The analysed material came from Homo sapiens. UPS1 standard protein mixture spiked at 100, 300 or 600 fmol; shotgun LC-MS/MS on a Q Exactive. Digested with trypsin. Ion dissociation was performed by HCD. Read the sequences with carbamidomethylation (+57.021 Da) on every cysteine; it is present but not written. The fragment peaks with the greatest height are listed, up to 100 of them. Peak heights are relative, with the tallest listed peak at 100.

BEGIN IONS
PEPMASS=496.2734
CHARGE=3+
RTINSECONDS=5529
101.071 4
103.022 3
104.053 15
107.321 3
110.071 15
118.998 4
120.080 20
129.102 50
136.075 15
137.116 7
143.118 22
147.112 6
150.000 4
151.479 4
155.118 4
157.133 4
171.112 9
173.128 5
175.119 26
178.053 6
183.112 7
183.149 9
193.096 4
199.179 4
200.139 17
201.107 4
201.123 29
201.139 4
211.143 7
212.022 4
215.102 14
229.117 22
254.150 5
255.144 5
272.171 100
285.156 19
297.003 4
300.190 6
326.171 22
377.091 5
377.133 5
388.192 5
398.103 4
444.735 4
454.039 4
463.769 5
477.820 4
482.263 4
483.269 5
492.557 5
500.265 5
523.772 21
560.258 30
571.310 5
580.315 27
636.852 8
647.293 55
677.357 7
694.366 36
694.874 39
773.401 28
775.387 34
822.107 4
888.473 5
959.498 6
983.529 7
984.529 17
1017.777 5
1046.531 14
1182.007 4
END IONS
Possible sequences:
1. VN(deam)LLSAIKSPCQR, 99%
Elemental formula: C63H111N19O20S; Calculated mass: 1485.7973 Da; Mass error: +0.7 ppm; Matched intensity: 37%; Bond coverage: 10 of 12; Taxon: Homo sapiens
Peak identities:
175.119: y_1 +R
560.258: y_4 +PCQ
647.293: y_5 +S
775.387: y_6 +K
388.192: y_6++
888.473: y_7 +I
444.735: y_7++
959.498: y_8 +A
1046.531: y_9 +S
523.772: y_9++
580.315: y_10++ +L
636.852: y_11++ +L
694.366: y_12++ +N(deam)
215.102: b_2 +VN(deam)
571.310: y_10-H2O++
300.190: a_3
101.071: imm Q
694.874: y_12++ isotope